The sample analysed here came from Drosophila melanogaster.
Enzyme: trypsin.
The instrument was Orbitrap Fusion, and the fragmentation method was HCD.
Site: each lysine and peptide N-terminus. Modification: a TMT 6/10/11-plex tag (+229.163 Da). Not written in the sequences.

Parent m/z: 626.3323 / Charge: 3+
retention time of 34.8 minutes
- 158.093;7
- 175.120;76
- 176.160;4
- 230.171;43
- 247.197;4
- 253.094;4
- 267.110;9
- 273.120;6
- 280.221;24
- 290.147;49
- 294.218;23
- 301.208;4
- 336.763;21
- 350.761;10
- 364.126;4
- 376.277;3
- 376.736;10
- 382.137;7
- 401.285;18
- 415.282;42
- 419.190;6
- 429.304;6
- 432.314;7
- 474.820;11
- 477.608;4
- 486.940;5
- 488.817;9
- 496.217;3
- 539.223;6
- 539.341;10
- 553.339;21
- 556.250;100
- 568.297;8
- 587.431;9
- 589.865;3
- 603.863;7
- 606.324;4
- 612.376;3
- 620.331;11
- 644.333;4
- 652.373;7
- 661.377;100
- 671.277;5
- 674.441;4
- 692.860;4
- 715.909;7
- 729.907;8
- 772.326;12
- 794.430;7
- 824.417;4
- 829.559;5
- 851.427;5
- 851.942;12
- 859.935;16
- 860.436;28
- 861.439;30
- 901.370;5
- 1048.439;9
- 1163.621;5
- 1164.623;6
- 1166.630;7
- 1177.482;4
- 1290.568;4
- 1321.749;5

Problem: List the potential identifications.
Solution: KIEFETDHEDR
Assignment confidence: 0.99
Other candidates: -

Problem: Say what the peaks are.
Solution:
y1-NH3: 158.093
y1: 175.120
whole tag: 230.171
int. DH: 253.094
int. HE: 267.110
y2-NH3: 273.120
y2: 290.147
b1(2+): 294.218
b2(2+): 350.761
int. DHE-H2O: 364.126
int. DHE: 382.137
b3(2+): 415.282
y3: 419.190
b4(2+): 488.817
y4-NH3: 539.223
b5(2+): 553.339
y4: 556.250
b1: 587.431
b6(2+): 603.863
prec-H2O(3+): 620.331
b7-H2O(2+): 652.373
b7(2+): 661.377
y5: 671.277
b8(2+): 729.907
y6: 772.326
b9(2+): 794.430
b3: 829.559
b10(2+): 851.942
y7: 901.370
y8: 1048.439
y9: 1177.482
y10: 1290.568
b7: 1321.749

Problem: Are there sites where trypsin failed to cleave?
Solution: Total missed: 1 (after K1).

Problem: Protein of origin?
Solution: Laminin subunit alpha (LanA, Q00174), residues 1185 to 1195 (other genes whose proteins hold it: 1).

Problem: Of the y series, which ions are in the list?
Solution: y1, y2, y3, y4, y5, y6, y7, y8, y9 and y10.

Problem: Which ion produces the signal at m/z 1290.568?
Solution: Identity of m/z 1290.568: y10 - the last 10 residues (IEFETDHEDR), charge 1+.